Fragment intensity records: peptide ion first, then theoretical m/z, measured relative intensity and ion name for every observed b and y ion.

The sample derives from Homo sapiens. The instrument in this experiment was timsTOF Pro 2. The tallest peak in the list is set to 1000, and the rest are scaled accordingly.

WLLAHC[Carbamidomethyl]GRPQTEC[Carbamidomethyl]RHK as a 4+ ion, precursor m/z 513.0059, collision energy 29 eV
300.1707/236 [b(2)]
413.2547/217 [b(3)]
440.2728/322 [y(3)]
497.7556/1000 [b(8)^2+]
600.3035/202 [y(4)]
606.3068/477 [y(9)^2+]
610.3113/950 [b(10)^2+]
621.3508/477 [b(5)]
634.8174/512 [y(10)^2+]
714.8328/151 [y(11)^2+]
729.3461/209 [y(5)]
781.3814/279 [b(6)]
783.3622/473 [y(12)^2+]
818.8808/345 [y(13)^2+]
875.4229/430 [y(14)^2+]
958.4523/322 [y(7)]
1055.5051/453 [y(8)]

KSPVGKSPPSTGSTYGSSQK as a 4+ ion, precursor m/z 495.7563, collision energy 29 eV
439.7584/106 [b(9)^2+]
506.2569/481 [y(5)]
597.3719/635 [b(6)]
605.8250/1000 [b(13)^2+]
669.3203/519 [y(6)]
737.8804/769 [b(15)^2+]
770.3679/461 [y(7)]
781.4567/885 [b(8)]
878.5094/414 [b(9)]

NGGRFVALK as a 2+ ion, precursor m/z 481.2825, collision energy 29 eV
260.1969/618 [y(2)]
331.2340/464 [y(3)]
385.1942/594 [b(4)]
532.2626/208 [b(5)]
577.3708/246 [y(5)]
631.3311/440 [b(6)]
702.3682/1000 [b(7)]
790.4934/309 [y(7)]
815.4523/807 [b(8)]
847.5148/121 [y(8)]

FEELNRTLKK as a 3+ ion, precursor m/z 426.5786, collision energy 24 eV
275.2078/164 [y(2)]
277.1183/242 [b(2)]
380.2454/242 [y(6)^2+]
388.2918/128 [y(3)]
395.1981/247 [b(6)^2+]
406.1609/201 [b(3)]
436.7874/206 [y(7)^2+]
501.3087/1000 [y(8)^2+]
565.8300/808 [y(9)^2+]
566.3115/216 [b(9)^2+]
645.4406/102 [y(5)]
759.4835/310 [y(6)]
872.5676/161 [y(7)]
890.4366/42 [b(7)]
1003.5208/190 [b(8)]

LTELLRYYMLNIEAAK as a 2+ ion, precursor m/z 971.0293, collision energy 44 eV
531.3137/1000 [y(5)]
645.3566/867 [y(6)]
889.4811/267 [y(8)]
1052.5775/589 [b(8)]
1183.6180/478 [b(9)]
1652.8716/378 [b(13)]

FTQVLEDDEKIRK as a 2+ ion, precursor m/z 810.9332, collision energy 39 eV
416.2980/86 [y(3)]
476.2504/793 [b(4)]
589.3344/543 [b(5)]
673.4355/1000 [y(5)]
788.4625/629 [y(6)]
903.4894/638 [y(7)]
1032.5320/500 [y(8)]
1145.6161/561 [y(9)]
1244.6844/396 [y(10)]
1318.6525/431 [b(11)]
1372.7430/578 [y(11)]

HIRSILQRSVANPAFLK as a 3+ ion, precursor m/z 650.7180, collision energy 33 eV
575.3552/473 [y(5)]
631.3780/478 [b(11)^2+]
688.3995/435 [b(12)^2+]
772.4444/418 [b(14)^2+]
772.4514/609 [y(14)^2+]
845.9786/1000 [b(15)^2+]
902.5207/707 [b(16)^2+]
946.5356/391 [y(9)]